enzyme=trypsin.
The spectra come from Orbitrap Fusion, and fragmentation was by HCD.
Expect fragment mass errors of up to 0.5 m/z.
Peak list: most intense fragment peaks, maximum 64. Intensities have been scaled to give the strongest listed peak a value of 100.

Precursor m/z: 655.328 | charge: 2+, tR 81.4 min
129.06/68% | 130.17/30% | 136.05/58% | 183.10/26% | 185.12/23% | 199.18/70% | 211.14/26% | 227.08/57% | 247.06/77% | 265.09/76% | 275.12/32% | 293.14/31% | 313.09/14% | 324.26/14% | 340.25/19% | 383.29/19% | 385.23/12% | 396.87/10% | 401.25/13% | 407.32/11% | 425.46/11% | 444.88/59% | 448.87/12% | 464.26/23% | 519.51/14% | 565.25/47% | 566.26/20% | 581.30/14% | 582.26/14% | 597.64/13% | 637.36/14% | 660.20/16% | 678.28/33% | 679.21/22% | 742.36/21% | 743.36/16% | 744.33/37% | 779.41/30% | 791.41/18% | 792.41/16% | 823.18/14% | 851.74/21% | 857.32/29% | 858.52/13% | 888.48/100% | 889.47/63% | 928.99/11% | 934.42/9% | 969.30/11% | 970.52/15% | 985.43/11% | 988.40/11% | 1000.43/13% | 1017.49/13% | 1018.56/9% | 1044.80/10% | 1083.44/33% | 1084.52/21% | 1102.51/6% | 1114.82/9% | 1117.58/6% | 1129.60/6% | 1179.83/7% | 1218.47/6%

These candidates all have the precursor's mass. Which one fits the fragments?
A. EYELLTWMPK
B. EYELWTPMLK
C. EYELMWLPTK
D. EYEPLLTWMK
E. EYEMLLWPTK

The answer is D. The matched b and y ions number 4 for A, 4 for B, 4 for C, 9 for D and 5 for E.

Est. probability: 99%
Ions assigned:
y3 +WMK 464.26
y4 +T 565.25
y5 +L 678.28
y6 +L 791.41
y7 +P 888.48
y7(2+) 444.88
y8 +E 1017.49
b2 +EY 293.14
y1-H2O 129.06
b2-H2O 275.12
a2 265.09
Imm-Y 136.05
y4 13C 566.26
y7 13C 889.47
y8 13C 1018.56